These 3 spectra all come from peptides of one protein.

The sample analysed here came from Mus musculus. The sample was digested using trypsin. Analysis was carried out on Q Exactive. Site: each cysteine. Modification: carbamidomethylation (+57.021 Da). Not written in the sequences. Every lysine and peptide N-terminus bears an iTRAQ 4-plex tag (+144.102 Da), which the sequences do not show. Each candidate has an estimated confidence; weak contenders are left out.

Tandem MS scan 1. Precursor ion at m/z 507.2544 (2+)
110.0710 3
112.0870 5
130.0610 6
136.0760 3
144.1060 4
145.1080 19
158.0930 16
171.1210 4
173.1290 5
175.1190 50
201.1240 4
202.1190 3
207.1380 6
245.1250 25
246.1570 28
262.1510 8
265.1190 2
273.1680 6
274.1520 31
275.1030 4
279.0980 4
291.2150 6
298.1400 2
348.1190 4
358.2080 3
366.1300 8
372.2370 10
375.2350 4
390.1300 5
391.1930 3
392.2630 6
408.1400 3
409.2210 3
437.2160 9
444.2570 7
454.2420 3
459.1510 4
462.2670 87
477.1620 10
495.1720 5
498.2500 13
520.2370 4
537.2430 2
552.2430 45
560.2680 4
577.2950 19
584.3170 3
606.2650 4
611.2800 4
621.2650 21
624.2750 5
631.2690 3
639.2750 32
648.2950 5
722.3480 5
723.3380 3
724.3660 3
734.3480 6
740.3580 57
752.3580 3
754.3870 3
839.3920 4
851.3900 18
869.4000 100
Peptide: EYDSISR
Probability correct: 99%
Next best: none close
Explained peaks:
  462.2670 y4
  740.3580 y6
  175.1190 y1
  552.2430 b3
  639.2750 b4
  274.1520 b1
  246.1570 a1
  245.1250 y2-NH3
  621.2650 b4-H2O
  145.1080 tag ion
  577.2950 y5
  158.0930 y1-NH3
  498.2500 precursor-H2O^2
  437.2160 b2
  262.1510 y2
  366.1300 int(YDS)
  444.2570 y4-H2O
  734.3480 b5-H2O
  722.3480 y6-H2O
  112.0870 immonium R-NH3
  173.1290 int(SI-CO)
  375.2350 y3
  348.1190 int(YDS-H2O)
  611.2800 a4
  201.1240 int(SI)
  279.0980 int(YD)
  839.3920 b6
  560.2680 y5-NH3
  724.3660 a5
  752.3580 b5
  136.0760 immonium Y
  358.2080 y3-NH3
  723.3380 y6-NH3
  409.2210 a2

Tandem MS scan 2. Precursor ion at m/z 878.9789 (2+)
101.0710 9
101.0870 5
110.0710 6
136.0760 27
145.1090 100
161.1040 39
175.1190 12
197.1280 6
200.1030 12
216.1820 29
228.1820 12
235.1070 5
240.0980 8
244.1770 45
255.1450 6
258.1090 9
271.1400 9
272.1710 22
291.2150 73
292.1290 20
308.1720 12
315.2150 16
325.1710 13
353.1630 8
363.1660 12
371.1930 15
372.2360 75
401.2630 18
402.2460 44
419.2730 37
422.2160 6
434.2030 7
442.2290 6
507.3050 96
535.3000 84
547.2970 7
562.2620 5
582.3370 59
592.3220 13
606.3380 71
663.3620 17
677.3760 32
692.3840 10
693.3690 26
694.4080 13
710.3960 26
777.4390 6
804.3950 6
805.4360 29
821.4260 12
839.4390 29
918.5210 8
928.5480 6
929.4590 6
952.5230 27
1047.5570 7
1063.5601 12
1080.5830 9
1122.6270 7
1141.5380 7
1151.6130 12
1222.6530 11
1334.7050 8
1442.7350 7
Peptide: VAGYAAQLEQYQK
Probability correct: 99%
Next best: none close
Explained peaks:
  145.1090 tag ion
  507.3050 a4
  535.3000 b4
  372.2360 b3
  291.2150 y1
  606.3380 b5
  582.3370 y3
  244.1770 b1
  402.2460 y2-NH3
  419.2730 y2
  677.3760 b6
  839.4390 y5
  805.4360 b7
  216.1820 a1
  136.0760 immonium Y
  952.5230 y6
  710.3960 y4
  693.3690 y10^2
  292.1290 int(QY)
  401.2630 y2-H2O
  315.2150 b2
  371.1930 int(QLE)
  1063.5601 y7-NH3
  1151.6130 y8
  821.4260 y5-H2O
  363.1660 int(AGYA)
  200.1030 int(AQ)
  1222.6530 y9
  692.3840 y4-H2O
  258.1090 int(EQ)
  101.0710 immonium Q
  271.1400 int(AAQ)
  1080.5830 y7
  918.5210 b8
  240.0980 int(EQ-H2O)
  434.2030 int(YAAQ)
  1442.7350 y11
  1047.5570 b9
  442.2290 int(AQLE)
  777.4390 a7
  235.1070 int(YA)

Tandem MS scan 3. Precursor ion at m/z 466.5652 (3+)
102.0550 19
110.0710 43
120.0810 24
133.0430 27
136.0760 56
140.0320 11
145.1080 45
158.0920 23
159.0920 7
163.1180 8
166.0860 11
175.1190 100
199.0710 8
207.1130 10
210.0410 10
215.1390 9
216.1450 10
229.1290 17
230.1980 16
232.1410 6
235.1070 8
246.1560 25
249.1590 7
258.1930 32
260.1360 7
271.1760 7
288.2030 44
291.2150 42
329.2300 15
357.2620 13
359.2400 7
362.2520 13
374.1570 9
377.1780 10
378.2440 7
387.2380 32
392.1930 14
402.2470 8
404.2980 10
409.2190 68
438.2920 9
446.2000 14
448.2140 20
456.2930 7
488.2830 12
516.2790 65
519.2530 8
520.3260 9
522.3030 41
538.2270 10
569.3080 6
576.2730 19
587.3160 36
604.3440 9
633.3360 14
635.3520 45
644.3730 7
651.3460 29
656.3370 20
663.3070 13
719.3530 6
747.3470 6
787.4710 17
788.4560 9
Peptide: IEEACEIYAR
Probability correct: 99%
Next best: none close
Explained peaks:
  175.1190 y1
  409.2190 y3
  516.2790 b3
  136.0760 immonium Y
  145.1080 tag ion
  522.3030 y4
  587.3160 b4
  387.2380 b2
  258.1930 b1
  651.3460 y5
  133.0430 immonium C(cam)
  246.1560 y2
  158.0920 y1-NH3
  102.0550 immonium E
  229.1290 y2-NH3
  230.1980 a1
  633.3360 y5-H2O
  392.1930 y3-NH3
  488.2830 a3
  207.1130 int(YA-CO)
  235.1070 int(YA)
  359.2400 a2
  719.3530 a5
  747.3470 b5
  569.3080 b4-H2O

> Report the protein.
Alpha-soluble NSF attachment protein (Napa, Q9DB05).

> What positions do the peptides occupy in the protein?
IEEACEIYAR (38-47), VAGYAAQLEQYQK (168-180), EYDSISR (265-271).

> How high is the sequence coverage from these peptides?
Covered: 30 of 295 residues = 10%.